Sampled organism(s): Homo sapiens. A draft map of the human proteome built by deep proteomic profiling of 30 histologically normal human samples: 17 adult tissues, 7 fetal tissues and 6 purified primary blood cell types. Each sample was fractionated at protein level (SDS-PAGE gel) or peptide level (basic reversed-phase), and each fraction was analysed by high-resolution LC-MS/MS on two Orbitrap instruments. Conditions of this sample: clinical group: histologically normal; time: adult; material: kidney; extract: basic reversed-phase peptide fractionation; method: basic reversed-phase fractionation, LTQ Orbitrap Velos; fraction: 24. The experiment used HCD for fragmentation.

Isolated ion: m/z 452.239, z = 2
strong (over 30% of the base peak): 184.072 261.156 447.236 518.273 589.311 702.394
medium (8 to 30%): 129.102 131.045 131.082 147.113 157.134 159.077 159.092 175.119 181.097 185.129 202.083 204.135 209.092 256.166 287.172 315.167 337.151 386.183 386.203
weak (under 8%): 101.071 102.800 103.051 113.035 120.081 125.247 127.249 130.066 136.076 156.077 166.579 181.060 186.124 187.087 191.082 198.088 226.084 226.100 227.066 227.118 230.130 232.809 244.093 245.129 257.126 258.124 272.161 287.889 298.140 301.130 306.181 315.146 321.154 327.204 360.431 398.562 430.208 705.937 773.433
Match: (carb)-SALAAWGGK
Certainty: near certain, 99%
Formula: C40H62N12O12
Monoisotopic mass: 902.4610 Da
Source protein: Fructose-bisphosphate aldolase B (ALDOB, P05062)
Peak annotations: a(1) (103.051), y(1)-H2O (129.102), b(1) (131.045), y(1) (147.113), int(AL-CO) (157.134), imm. W (159.092), b(2)-H2O (184.072), int(AL) (185.129), y(2)-H2O (186.124), b(2) (202.083), y(2) (204.135), int(AW-CO) (230.130), int(ALA) (256.166), int(AW) (258.124), y(3) (261.156), a(3) (287.172), int(WGG) (301.130), int(AWG) (315.146), b(3) (315.167), int(ALAA) (327.204), int(AAWG) (386.183), b(4) (386.203), y(4)-NH3 (430.208), y(4) (447.236), y(5) (518.273), y(6) (589.311), y(7) (702.394), y(8) (773.433)